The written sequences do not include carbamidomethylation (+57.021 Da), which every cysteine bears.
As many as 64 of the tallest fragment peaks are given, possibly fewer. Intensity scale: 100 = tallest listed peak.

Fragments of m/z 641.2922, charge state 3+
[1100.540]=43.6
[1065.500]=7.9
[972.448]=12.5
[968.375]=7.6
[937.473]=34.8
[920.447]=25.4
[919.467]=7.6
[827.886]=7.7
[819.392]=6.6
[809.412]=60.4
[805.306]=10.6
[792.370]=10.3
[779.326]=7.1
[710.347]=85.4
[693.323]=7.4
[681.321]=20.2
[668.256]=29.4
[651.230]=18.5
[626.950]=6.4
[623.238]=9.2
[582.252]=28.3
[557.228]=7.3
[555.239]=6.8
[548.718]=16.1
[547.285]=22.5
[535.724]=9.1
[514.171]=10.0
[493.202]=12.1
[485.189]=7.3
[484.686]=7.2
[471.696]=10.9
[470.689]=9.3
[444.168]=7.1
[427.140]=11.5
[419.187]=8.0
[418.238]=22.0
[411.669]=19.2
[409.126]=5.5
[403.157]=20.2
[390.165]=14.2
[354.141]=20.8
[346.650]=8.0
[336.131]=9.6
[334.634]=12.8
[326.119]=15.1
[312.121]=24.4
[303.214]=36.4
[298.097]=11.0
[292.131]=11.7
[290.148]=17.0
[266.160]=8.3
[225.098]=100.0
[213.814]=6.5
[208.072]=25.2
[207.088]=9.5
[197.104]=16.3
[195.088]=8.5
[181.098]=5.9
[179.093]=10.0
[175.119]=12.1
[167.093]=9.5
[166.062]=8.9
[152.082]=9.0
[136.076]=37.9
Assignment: no confident match
Precursor neutral mass: 1920.855 Da

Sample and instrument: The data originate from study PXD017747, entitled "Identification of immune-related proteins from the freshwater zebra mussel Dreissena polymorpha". Origin (species): Dreissena polymorpha. The digesting enzyme was trypsin. Recorded on Q Exactive HF.